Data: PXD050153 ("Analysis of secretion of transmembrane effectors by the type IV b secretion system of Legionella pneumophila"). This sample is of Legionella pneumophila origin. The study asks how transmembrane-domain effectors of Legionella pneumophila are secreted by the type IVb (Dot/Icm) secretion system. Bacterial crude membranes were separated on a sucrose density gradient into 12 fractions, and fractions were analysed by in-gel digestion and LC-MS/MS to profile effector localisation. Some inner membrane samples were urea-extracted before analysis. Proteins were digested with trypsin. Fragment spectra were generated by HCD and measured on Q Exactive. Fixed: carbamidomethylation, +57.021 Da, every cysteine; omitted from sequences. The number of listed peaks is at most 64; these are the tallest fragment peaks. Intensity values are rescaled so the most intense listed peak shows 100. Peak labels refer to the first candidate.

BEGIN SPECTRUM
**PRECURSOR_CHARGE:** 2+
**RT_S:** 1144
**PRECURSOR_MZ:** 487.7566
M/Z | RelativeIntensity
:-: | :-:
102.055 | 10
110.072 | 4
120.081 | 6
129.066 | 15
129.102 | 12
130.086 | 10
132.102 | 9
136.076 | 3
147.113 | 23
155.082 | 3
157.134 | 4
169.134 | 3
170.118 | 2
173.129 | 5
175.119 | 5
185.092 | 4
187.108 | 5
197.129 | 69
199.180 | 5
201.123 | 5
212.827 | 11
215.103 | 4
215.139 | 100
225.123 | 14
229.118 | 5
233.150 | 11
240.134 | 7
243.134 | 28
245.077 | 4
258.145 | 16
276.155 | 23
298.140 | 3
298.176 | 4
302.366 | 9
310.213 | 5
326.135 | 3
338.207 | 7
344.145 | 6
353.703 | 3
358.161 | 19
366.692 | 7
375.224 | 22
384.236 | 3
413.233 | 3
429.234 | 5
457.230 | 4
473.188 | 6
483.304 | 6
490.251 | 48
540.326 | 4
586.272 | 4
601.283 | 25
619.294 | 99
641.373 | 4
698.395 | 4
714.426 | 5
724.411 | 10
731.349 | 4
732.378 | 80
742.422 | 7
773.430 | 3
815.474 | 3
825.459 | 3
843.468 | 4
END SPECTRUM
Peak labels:
147.113,y1
276.155,y2
375.224,y3
490.251,y4
619.294,y5
732.378,y6
366.692,y6(2+)
243.134,b2
129.102,y1-H2O
130.086,y1-NH3
258.145,y2-H2O
601.283,y5-H2O
225.123,b2-H2O
338.207,b3-H2O
102.055,a1
215.139,a2
187.108,internal-DV-CO
201.123,internal-VE-CO
215.103,internal-DV
229.118,internal-VE
245.077,internal-ED
326.135,internal-EDV-H2O
344.145,internal-EDV
358.161,internal-IED
457.230,internal-IEDV
473.188,internal-EDVE
Top hit: EIIEDVEK - 0.99
Mods: none
Elemental formula: C42H71N9O17
Calculated mass: 973.4968 Da
Matched intensity: 69%
Bond coverage: 6 of 7
Observed mass: 973.499 Da